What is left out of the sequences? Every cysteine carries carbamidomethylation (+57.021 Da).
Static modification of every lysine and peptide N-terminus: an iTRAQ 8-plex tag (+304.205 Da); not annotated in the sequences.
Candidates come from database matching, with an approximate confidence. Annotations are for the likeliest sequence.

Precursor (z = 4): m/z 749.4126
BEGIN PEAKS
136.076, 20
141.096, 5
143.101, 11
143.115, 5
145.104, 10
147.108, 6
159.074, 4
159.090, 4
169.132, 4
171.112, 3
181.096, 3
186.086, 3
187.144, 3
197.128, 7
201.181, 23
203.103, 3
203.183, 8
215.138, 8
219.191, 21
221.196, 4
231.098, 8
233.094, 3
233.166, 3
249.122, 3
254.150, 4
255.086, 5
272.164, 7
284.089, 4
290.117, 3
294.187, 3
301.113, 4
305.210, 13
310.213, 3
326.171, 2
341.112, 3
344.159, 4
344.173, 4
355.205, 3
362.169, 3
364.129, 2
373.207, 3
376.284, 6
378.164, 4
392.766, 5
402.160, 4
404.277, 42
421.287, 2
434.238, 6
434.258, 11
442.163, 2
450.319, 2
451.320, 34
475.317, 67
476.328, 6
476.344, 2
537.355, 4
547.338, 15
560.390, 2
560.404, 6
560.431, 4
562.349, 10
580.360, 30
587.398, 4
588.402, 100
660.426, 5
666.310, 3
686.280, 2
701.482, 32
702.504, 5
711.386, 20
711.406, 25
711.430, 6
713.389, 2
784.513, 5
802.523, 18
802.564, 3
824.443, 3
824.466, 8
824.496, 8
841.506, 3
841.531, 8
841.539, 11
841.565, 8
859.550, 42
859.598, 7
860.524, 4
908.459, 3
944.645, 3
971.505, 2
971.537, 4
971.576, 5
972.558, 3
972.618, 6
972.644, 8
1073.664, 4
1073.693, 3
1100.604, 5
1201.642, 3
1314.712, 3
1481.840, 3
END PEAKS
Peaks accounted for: 451.320 -> y1 +K; 580.360 -> y2 +E; 711.406 -> y3 +M; 824.496 -> y4 +L; 971.537 -> y5 +F; 1100.604 -> y6 +E; 1201.642 -> y7 +T; 1314.712 -> y8 +L; 404.277 -> b1 +V; 475.317 -> b2 +A; 588.402 -> b3 +L; 701.482 -> b4 +I; 802.523 -> b5 +T; 859.550 -> b6 +G; 972.644 -> b7 +I; 1073.693 -> b8 +T; 562.349 -> y2-H2O; 784.513 -> b5-H2O; 841.539 -> b6-H2O; 376.284 -> a1; 560.404 -> a3; 944.645 -> a7; 171.112 -> internal GI; 186.086 -> internal GQ; 187.144 -> internal IT-CO; 197.128 -> internal IT-H2O; 203.103 -> internal TE-CO; 215.138 -> internal IT; 231.098 -> internal TE; 301.113 -> internal GQD; 373.207 -> internal TGIT; 378.164 -> internal TEF; 402.160 -> internal TGQD; 136.076 -> imm. Y; 305.210 -> cleaved tag
Peptide call: VALITGITGQDGSYLTEFLMEK, secure, 99%
Mods: only the fixed ones
Share of listed intensity explained: 61%
Cleavages seen: 16 of 21
Precursor neutral mass: 2993.621 Da
Order not shown by the fragments: G9-Y14

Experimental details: The sample derives from Arachis hypogaea. Experimental condition: run type: fraction series; material: shell; extract: high-pH reversed-phase peptide fraction; itraq channels: mixed treatment conditions. Protein digestion was performed with trypsin. Acquisition instrument: TripleTOF 5600.